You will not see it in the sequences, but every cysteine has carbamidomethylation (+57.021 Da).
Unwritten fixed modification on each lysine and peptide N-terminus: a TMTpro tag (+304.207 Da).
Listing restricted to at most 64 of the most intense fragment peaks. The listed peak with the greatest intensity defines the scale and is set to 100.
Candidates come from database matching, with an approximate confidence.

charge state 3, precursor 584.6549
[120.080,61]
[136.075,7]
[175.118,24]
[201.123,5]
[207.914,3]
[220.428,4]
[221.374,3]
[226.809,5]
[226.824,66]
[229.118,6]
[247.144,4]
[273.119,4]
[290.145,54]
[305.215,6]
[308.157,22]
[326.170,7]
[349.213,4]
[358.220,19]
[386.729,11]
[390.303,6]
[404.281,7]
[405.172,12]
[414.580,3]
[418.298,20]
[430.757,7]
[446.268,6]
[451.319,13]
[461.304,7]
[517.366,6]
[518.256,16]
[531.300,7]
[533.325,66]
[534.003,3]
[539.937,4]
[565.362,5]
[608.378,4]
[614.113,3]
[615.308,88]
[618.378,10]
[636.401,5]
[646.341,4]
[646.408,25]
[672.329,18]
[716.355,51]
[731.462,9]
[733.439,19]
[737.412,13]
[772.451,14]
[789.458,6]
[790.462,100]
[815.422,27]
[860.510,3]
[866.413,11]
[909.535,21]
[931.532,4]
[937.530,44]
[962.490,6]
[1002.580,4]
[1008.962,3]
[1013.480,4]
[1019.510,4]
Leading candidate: LDLSGFVTPLDDR [99%]
Modified residues: only the fixed ones
Formula: C72[13C]7H127N17[15N]2O25
Monoisotopic mass: 1750.9426 Da
Precursor error: +0.2 ppm
Intensity explained: 71%
Backbone bonds with an ion: 12 of 12
Protein: Co-chaperonin GroES (groES, Q6MI28)
Residues: 123-135
Measured neutral mass: 1750.943 Da
Residues whose order the peaks leave open: none
Peaks accounted for:
mz,ion
175.118,y1
290.145,y2
405.172,y3
518.256,y4
615.308,y5
308.157,y5(2+)
716.355,y6
815.422,y7
962.490,y8
1019.510,y9
418.298,b1
533.325,b2
646.408,b3
733.439,b4
790.462,b5
937.530,b6
273.119,y2-NH3
772.451,b5-H2O
390.303,a1
909.535,a6
201.123,int LS
229.118,int DL
247.144,int FV
326.170,int PLD
120.080,imm. F
305.215,tag ion
Likely interfering peptide: IAELEAALANK, charge 3, m/z 584.36; its peaks: y1 451.319, y2 565.362, b3 618.378, y3 636.401, b4 731.462, b7 1002.580

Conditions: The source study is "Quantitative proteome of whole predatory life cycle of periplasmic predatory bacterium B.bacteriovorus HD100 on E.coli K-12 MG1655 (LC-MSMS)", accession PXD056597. The sample was prepared from Bdellovibrio bacteriovorus HD100. The sample: strain: HD100 and K-12 MG1655; material: cell pellet; genotype: wild type; medium: Ca/HEPES buffer. The peptides come from proteins digested with trypsin. Spectrometer: Orbitrap Fusion Lumos.